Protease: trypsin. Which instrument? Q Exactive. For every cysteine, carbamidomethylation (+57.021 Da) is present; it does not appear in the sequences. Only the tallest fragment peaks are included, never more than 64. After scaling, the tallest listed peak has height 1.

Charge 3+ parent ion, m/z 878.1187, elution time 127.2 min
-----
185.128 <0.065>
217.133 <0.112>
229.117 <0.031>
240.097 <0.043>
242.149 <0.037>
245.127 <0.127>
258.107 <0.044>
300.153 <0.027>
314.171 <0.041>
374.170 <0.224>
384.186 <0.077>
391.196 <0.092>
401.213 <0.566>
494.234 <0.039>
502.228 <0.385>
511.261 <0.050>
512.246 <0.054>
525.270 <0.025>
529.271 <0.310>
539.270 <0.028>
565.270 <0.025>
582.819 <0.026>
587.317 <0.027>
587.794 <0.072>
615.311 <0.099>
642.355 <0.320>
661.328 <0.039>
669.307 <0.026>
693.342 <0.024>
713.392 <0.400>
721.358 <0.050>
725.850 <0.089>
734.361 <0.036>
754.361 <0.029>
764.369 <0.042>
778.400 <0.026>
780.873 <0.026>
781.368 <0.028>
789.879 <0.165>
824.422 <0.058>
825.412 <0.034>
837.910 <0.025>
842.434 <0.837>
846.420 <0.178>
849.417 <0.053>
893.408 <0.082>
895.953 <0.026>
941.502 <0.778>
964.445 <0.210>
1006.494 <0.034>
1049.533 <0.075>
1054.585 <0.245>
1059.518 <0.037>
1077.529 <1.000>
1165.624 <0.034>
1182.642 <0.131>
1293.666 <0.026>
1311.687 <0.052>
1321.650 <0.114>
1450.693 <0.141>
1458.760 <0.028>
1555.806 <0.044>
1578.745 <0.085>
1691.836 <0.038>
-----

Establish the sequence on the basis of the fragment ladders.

Precursor m/z = 878.1187, charge = 3+, neutral mass = 2631.334 Da.

In the y series, reading runs from the C-terminus and begins at water plus a proton (19.018):
y 401.213: +382.195 = a gap, left open
y 529.271: +128.058 = Q
y 642.355: +113.084 = L/I
y 713.392: +71.037 = A
y 842.434: +129.042 = E
y 941.502: +99.068 = V
y 1054.585: +113.083 = L/I
y 1182.642: +128.057 = Q
y 1311.687: +129.045 = E
y 1458.760: +147.073 = F
y 1555.806: +97.046 = P
Subtract the last y ion from the whole peptide (MH+): 1076.54 = a gap, left open

Beginning at a proton (1.007), read the b ions from the N-terminus:
b2 185.128: +184.121 = a gap (could be A + L/I, in either order)
b3 314.171: +129.043 = E
b 721.358: +407.187 = a gap, left open
b 849.417: +128.059 = Q
b 964.445: +115.028 = D
b 1077.529: +113.084 = L/I
b 1321.650: +244.121 = a gap (could be F + P, or L/I + M, in either order)
b 1450.693: +129.043 = E
b 1578.745: +128.052 = Q
b 1691.836: +113.091 = L/I

Combined: [184.121]E[407.187]QDLPFEQLVEALQ[382.195]. These steps give only the mass of each gap. Each L may be isoleucine.

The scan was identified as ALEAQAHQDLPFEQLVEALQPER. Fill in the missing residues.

184.121 Da is AL, whose residues add up to 184.121.
407.187 Da is AQAH, whose residues add up to 407.192.
382.195 Da is PER, whose residues add up to 382.196.
Total: 2631.329 Da calculated, 2631.334 Da from the precursor.

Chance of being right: 0.99
Fragment annotation:
| m/z | ion |
|---|---|
| 401.213 | y3 |
| 529.271 | y4 |
| 642.355 | y5 |
| 713.392 | y6 |
| 842.434 | y7 |
| 941.502 | y8 |
| 1054.585 | y9 |
| 1182.642 | y10 |
| 1311.687 | y11 |
| 1458.760 | y12 |
| 1555.806 | y13 |
| 778.400 | y13^2+ |
| 185.128 | b2 |
| 314.171 | b3 |
| 721.358 | b7 |
| 849.417 | b8 |
| 964.445 | b9 |
| 1077.529 | b10 |
| 539.270 | b10^2+ |
| 587.794 | b11^2+ |
| 1321.650 | b12 |
| 661.328 | b12^2+ |
| 1450.693 | b13 |
| 725.850 | b13^2+ |
| 1578.745 | b14 |
| 789.879 | b14^2+ |
| 1691.836 | b15 |
| 846.420 | b15^2+ |
| 895.953 | b16^2+ |
| 384.186 | y3-NH3 |
| 511.261 | y4-H2O |
| 512.246 | y4-NH3 |
| 824.422 | y7-H2O |
| 825.412 | y7-NH3 |
| 1165.624 | y10-NH3 |
| 582.819 | y10-H2O^2+ |
| 1293.666 | y11-H2O |
| 1059.518 | b10-H2O |
| 780.873 | b14-H2O^2+ |
| 781.368 | b14-NH3^2+ |
| 837.910 | b15-NH3^2+ |
| 1049.533 | a10 |
| 217.133 | internal-PF-CO |
| 229.117 | internal-DL |
| 240.097 | internal-EQ-H2O |
| 242.149 | internal-QL |
| 245.127 | internal-PF |
| 258.107 | internal-EQ |
| 300.153 | internal-VEA |
| 374.170 | internal-PFE |
| 494.234 | internal-HQDL |
| 502.228 | internal-PFEQ |
| 615.311 | internal-PFEQL |